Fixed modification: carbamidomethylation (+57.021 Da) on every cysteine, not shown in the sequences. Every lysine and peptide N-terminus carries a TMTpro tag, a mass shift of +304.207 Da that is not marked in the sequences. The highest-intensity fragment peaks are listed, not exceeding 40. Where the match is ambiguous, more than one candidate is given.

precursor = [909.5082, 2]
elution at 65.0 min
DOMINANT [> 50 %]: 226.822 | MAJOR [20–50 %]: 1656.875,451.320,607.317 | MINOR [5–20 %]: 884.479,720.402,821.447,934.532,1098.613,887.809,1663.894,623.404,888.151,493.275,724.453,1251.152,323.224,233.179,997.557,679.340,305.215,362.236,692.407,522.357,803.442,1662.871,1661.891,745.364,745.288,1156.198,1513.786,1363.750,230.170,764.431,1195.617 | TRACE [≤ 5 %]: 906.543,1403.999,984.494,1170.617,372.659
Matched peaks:
- 305.215: intact tag
- 362.236: b1
- 451.320: y1
- 493.275: b2
- 522.357: y2
- 607.317: b3
- 623.404: y3
- 692.407: a4
- 720.402: b4
- 724.453: y4
- 803.442: b5-H2O
- 821.447: b5
- 884.479: y5
- 906.543: a6
- 934.532: b6
- 997.557: y6
- 1098.613: y7
- 1195.617: b8
Candidate peptides:
1. GMNITICTTAK [0.99]
Modified residues: only the fixed ones
Elemental formula: C65[13C]14H138N16[15N]4O23S2
Share of listed intensity explained: 44%
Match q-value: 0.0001
Organism: Bdellovibrio bacteriovorus
Observed mass: 1817.002 Da
Order taken from the database: none

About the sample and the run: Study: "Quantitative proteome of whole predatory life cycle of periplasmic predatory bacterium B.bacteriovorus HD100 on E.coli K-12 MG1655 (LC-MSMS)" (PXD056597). The sample material stems from Bdellovibrio bacteriovorus HD100. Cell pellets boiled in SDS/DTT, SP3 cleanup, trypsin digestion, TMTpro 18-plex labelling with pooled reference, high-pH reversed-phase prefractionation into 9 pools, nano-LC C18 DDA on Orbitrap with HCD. Sample conditions: strain: HD100 and K-12 MG1655; material: cell pellet; genotype: wild type; medium: Ca/HEPES buffer. Proteins were cut into peptides with trypsin. Measured on Orbitrap Fusion Lumos.